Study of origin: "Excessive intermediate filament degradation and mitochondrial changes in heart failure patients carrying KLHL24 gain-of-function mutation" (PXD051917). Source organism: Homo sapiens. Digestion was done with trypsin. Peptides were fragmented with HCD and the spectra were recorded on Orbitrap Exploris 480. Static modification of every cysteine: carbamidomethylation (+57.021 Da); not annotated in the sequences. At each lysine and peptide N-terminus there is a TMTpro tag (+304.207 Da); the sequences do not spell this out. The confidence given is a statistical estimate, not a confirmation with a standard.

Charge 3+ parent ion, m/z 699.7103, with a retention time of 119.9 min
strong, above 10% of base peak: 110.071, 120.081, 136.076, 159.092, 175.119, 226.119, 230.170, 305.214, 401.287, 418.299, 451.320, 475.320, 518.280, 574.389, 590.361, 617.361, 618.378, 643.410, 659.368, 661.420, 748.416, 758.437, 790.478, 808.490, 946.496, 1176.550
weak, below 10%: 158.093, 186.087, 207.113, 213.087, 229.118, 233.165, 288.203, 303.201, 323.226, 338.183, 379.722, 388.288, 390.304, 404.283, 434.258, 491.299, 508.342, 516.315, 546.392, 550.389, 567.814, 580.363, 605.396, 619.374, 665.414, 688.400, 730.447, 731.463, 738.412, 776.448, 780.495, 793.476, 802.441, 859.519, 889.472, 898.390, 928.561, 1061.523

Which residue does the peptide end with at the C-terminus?
R, arginine.

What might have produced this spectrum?
IGVSFIDDGSNATDLLR 99%

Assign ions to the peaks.
| m/z | ion |
|---|---|
| 175.119 | y1 |
| 288.203 | y2 |
| 401.287 | y3 |
| 516.315 | y4 |
| 617.361 | y5 |
| 688.400 | y6 |
| 802.441 | y7 |
| 889.472 | y8 |
| 946.496 | y9 |
| 1061.523 | y10 |
| 1176.550 | y11 |
| 418.299 | b1 |
| 475.320 | b2 |
| 574.389 | b3 |
| 661.420 | b4 |
| 808.490 | b5 |
| 158.093 | y1-NH3 |
| 643.410 | b4-H2O |
| 790.478 | b5-H2O |
| 390.304 | a1 |
| 546.392 | a3 |
| 780.495 | a5 |
| 186.087 | internal-NA |
| 229.118 | internal-ID |
| 120.081 | immonium F |
| 305.214 | tag ion |

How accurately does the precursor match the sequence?
The mass error is +0.8 ppm, as the calculated m/z is 699.7098.

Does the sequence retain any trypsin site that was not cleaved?
No site was missed.

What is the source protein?
RNA-binding protein 45 (RBM45, Q8IUH3), residues 317 to 333.